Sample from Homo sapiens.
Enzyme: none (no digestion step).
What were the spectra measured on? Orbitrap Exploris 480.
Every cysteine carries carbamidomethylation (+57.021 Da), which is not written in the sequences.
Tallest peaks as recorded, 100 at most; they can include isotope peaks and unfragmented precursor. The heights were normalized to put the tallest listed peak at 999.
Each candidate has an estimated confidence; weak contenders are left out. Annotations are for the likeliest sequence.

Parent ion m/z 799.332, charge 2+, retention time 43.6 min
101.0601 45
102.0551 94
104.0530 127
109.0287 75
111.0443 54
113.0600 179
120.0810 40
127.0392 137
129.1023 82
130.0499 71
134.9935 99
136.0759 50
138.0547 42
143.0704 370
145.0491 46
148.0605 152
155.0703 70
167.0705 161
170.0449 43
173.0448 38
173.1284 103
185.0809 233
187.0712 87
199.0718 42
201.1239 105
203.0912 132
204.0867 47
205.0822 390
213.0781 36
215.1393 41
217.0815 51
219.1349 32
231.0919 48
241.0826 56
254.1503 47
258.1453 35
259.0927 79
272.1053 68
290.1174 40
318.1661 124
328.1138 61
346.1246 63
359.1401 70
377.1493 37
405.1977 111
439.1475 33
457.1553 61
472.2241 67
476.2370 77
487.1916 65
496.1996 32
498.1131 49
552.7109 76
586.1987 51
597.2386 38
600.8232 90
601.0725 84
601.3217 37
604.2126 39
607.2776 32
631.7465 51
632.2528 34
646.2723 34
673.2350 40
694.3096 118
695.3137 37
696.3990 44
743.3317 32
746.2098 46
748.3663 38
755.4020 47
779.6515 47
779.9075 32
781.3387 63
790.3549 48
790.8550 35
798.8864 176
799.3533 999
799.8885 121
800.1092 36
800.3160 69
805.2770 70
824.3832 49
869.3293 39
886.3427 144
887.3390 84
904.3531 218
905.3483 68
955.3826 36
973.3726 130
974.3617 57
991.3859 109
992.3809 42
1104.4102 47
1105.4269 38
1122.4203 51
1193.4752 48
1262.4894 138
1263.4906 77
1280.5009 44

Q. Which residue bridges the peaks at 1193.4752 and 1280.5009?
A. The peaks are 87.0257 apart, matching serine (S) with residue mass 87.0320.

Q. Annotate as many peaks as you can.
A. y1 +E (148.0605); y2 +G (205.0822); y3 +L (318.1661); y4 +S (405.1977); y5 +A (476.2370); y6 +M (607.2776); y7 +S (694.3096); b2 +EE (259.0927); b3 +S (346.1246); b5 +EE (604.2126); b7 +SN (805.2770); b8 +V (904.3531); b9 +S (991.3859); b10 +M (1122.4203); b11 +A (1193.4752); b12 +S (1280.5009); y1-H2O (130.0499); y2-H2O (187.0712); b2-H2O (241.0826); b3-H2O (328.1138); b4-H2O (457.1553); b5-H2O (586.1987); b6-H2O (673.2350); b8-H2O (886.3427); b9-H2O (973.3726); b9-NH3 (974.3617); b10-H2O (1104.4102); b12-H2O (1262.4894); a1 (102.0551); int SL-CO (173.1284); int ES-H2O (199.0718); int SL (201.1239); int ES (217.0815); int SLG (258.1453); int SMA-H2O (272.1053); int SMA (290.1174); int SMAS (377.1493); Imm-M (104.0530); y7 13C (695.3137); b8-H2O 13C (887.3390); b8 13C (905.3483); b9 13C (992.3809); b12-H2O 13C (1263.4906)

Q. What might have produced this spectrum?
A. EESEESNVSMASLGE
Assignment confidence: 99%
Competing matches: none close

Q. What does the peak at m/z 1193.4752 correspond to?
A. What appears at m/z 1193.4752 is b11, namely the first 11 residues (EESEESNVSMA), charge 1+.

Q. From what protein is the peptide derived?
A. Secretogranin-1 (CHGB, P05060), residues 309 to 323.

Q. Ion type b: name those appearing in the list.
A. b2, b3, b5, b7, b8, b9, b10, b11 and b12.